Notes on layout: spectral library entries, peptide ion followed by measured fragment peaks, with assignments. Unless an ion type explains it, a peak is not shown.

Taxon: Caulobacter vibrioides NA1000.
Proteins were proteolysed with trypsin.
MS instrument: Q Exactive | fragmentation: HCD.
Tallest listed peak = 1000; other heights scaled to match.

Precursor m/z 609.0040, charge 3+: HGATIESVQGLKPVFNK
peak 129.102 1000 y1-H2O; peak 130.086 277 y1-NH3; peak 147.113 347 y1; peak 169.133 110 PV-CO internal; peak 186.087 424 QG internal
peak 195.088 338 b2; peak 197.128 176 PV internal; peak 248.114 120 b3-H2O; peak 261.155 247 y2; peak 266.125 114 b3
peak 285.155 149 VQG internal; peak 339.663 132 b7-H2O++; peak 344.197 105 PVF internal; peak 349.163 103 b4-H2O; peak 367.172 103 b4
peak 389.198 103 b8-H2O++; peak 408.226 205 y3; peak 462.244 118 b5-H2O; peak 480.256 261 b5; peak 507.299 158 y4
peak 587.324 131 y5-NH3; peak 603.003 121 parent-H2O+++; peak 604.346 706 y5; peak 678.319 548 b7-H2O; peak 696.328 529 b7
peak 732.443 212 y6; peak 777.389 263 b8-H2O; peak 795.399 230 b8; peak 844.479 131 y16++; peak 885.508 101 y8-NH3
peak 902.549 454 y8; peak 923.451 104 b9; peak 980.474 174 b10; peak 1013.587 240 y9-NH3; peak 1030.603 153 y9
peak 1093.563 232 b11
Reliability: very strong

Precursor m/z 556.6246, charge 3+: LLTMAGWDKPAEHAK
peak 129.102 1000 y1-H2O; peak 130.086 295 y1-NH3; peak 147.112 343 y1; peak 159.091 183 imm(W); peak 199.180 810 a2
peak 227.174 388 b2; peak 355.206 180 y3; peak 569.786 153 y10++; peak 605.301 336 y11++; peak 652.339 515 y6
peak 670.822 204 y12++; peak 721.346 661 y13++; peak 780.429 160 y7; peak 895.458 209 y8
Reliability: very strong

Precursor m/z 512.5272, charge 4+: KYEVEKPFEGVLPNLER
peak 175.119 293 y1; peak 212.104 101 PN internal; peak 217.133 95 PF-CO internal; peak 245.128 40 PF internal; peak 292.165 35 b2
peak 293.113 36 YE internal; peak 304.162 50 y2; peak 306.161 146 y5-NH3++; peak 314.674 445 y5++; peak 374.171 36 PFE internal
peak 417.245 234 y3; peak 421.209 51 b3; peak 520.273 122 b4; peak 530.264 41 PFEGV internal; peak 531.289 375 y4
peak 604.303 163 b10++; peak 611.318 211 y5-NH3; peak 628.342 1000 y5; peak 649.318 124 b5; peak 653.842 85 b11++
peak 654.342 130 b11++ M+1; peak 777.412 90 b6; peak 1207.598 36 b10
Reliability: very strong

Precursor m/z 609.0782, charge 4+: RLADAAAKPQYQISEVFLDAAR
peak 175.118 181 y1; peak 217.081 84 SE internal; peak 226.118 175 PQ internal; peak 317.192 343 y3; peak 432.219 678 y4
peak 456.255 118 b4; peak 511.789 126 b10++; peak 517.240 101 PQYQ internal; peak 527.291 167 b5; peak 545.303 675 y5
peak 593.318 171 b11++; peak 598.330 162 b6; peak 648.836 132 b12-NH3++; peak 657.351 253 b12++; peak 669.366 316 b7
peak 675.341 96 y6-NH3; peak 692.370 1000 y6; peak 713.888 170 b13++; peak 748.895 108 b14-NH3++; peak 757.401 88 b14++
peak 791.441 315 y7; peak 797.468 233 b8; peak 812.923 97 b15-H2O++; peak 821.930 375 b15++; peak 871.473 147 b16++
peak 920.478 185 y8; peak 1007.511 205 y9
Reliability: very strong